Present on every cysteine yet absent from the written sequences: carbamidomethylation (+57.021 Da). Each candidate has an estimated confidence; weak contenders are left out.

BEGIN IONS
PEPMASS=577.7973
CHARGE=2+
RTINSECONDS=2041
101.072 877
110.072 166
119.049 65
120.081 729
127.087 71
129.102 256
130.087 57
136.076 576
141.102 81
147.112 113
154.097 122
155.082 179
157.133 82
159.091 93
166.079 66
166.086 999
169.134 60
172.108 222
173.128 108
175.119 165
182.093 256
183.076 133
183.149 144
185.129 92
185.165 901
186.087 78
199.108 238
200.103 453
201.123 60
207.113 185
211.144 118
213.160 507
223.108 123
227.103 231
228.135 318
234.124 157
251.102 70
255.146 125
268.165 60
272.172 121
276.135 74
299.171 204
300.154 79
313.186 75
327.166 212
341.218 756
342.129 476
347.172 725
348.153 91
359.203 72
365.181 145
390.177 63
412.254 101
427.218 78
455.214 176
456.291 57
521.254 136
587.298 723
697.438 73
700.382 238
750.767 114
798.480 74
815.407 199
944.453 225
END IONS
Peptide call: LPEDLPMSPR [99%]
Modifications: none
Elemental formula: C50H83N13O16S
Theoretical neutral mass: 1153.5801 Da
Explained intensity: 17%
Cleavages seen: 8 of 9
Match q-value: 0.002
Precursor neutral mass: 1153.580 Da
Fragment assignments: {"175.119": "y1", "183.149": "a2", "211.144": "b2", "255.146": "y2-NH3", "272.172": "y2", "359.203": "y3", "427.218": "a4", "455.214": "b4", "521.254": "y9 2+", "587.298": "y5", "700.382": "y6", "815.407": "y7", "944.453": "y8"}

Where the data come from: Source organism: Macrostomum lignano. The sample: strain: DV1. The proteins underwent trypsin digestion. Fragmentation by HCD; spectra measured on Q Exactive.